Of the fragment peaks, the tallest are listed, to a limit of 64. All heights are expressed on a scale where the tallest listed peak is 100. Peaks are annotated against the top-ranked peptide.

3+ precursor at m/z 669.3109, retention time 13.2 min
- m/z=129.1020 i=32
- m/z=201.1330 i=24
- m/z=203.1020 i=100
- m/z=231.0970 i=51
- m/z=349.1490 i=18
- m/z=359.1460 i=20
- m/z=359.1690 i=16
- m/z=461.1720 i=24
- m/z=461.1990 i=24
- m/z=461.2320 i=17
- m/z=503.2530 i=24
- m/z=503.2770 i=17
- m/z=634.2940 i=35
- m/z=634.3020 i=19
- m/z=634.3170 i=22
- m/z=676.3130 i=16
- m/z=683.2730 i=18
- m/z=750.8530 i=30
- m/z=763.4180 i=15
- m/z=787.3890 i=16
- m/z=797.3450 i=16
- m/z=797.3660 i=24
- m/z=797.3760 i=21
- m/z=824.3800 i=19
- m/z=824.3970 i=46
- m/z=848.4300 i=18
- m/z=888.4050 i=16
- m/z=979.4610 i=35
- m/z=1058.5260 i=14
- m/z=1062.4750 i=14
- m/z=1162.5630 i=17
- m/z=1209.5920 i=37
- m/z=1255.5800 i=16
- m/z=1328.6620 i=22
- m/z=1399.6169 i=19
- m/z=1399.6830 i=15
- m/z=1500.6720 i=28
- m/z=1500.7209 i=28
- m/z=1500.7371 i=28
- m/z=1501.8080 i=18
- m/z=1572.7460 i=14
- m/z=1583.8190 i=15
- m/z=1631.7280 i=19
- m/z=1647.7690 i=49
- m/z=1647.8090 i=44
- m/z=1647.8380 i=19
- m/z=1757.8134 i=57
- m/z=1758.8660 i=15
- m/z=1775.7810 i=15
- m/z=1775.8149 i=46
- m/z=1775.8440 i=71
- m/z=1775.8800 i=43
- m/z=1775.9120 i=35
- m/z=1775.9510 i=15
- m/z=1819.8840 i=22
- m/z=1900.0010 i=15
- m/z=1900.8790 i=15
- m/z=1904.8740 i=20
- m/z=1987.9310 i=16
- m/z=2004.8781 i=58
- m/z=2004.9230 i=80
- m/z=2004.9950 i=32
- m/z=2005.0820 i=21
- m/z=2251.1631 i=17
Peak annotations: 203.1020 (a2); 231.0970 (b2); 359.1460 (b3); 503.2530 (y5); 634.2940 (y6); 750.8530 (y13++); 797.3660 (y7); 824.3800 (y14++); 888.4050 (y15++); 1209.5920 (b10); 1399.6169 (y12); 1500.6720 (y13); 1631.7280 (b13); 1647.7690 (y14); 1757.8134 (y15-H2O); 1775.8149 (y15); 1904.8740 (y16)
Candidates:
1. TEQFTAM(ox)RDLYMKNGQG | 99%
Mods: oxidation on M7; Chemical formula: C84H132N24O29S2; Cleavages seen: 9 of 16; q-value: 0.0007; Stretches of unproven order: A6-L10, N14-G17

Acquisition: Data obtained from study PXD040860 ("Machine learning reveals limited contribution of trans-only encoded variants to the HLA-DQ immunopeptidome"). Sampled organism(s): Homo sapiens. Conditions of this sample: run type: fraction series; strain: IHW09063; material: HLA-homozygous B lymphoblastoid cells; medium: RPMI with 15% fetal bovine serum and sodium pyruvate; extract: HLA-DQ-bound peptides (SPVL3 antibody affinity eluate); fraction: RP-HPLC fraction 21. Was there a digestion step? No, the peptides were measured without protease treatment. Data were collected on TripleTOF 5600.